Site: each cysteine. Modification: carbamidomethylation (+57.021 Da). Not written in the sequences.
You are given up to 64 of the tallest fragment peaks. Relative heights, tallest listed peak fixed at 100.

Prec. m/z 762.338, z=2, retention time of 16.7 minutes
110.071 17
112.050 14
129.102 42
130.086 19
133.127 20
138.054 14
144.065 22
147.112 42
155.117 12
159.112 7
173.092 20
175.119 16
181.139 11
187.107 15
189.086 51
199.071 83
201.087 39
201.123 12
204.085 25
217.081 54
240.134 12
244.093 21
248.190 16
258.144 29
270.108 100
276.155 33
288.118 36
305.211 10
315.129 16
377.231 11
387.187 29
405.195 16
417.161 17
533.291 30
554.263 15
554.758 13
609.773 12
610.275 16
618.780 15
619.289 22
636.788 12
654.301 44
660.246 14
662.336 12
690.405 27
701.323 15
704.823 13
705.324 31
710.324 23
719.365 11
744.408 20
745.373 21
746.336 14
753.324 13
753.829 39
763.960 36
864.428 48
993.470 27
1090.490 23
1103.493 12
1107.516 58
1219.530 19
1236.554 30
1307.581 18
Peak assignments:
  270.108 b3-H2O
  199.071 b2-H2O
  1107.516 y9
  217.081 b2
  189.086 a2
  864.428 y7
  654.301 y11++
  147.112 y1
  129.102 y1-H2O
  753.829 p-NH3++
  201.087 AE internal
  288.118 b3
  276.155 y2
  1236.554 y10
  533.291 y4
  258.144 y2-H2O
  387.187 y3-H2O
  993.470 y8
  1090.490 y9-NH3
  745.373 y6-H2O
  244.093 EN internal
  173.092 TA internal
  1219.530 y10-NH3
  130.086 y1-NH3
  1307.581 y11
  417.161 b4
  405.195 y3
  315.129 AEN internal
  610.275 y10-H2O++ M+1
  618.780 y10++
  554.263 y9++
  660.246 b6
  704.823 y12++
  662.336 y5
  609.773 y10-H2O++
Proposed peptide: DTAENETTEKEEK (high, 99%)
PTMs: none; Elemental formula: C60H98N16O30; Calculated monoisotopic mass: 1522.6635 Da; Backbone bonds with an ion: 11 of 12; Protein match: Caldesmon (CALD1, Q05682); Protein's organism: Homo sapiens; Precursor neutral mass: 1522.661 Da; Order taken from the database: none

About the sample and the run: Species of origin: Homo sapiens. The sample: strain: HCA2-hTert; material: primary fibroblasts; genotype: ATG5 knockout; treatment: heavy SILAC labeling (13C6 Arg, 13C6 Lys); time: 4 days of labeling; medium: SILAC MEM with 15% dialyzed FBS; setting: confluent quiescent culture; fraction: 1. The experiment used HCD for fragmentation.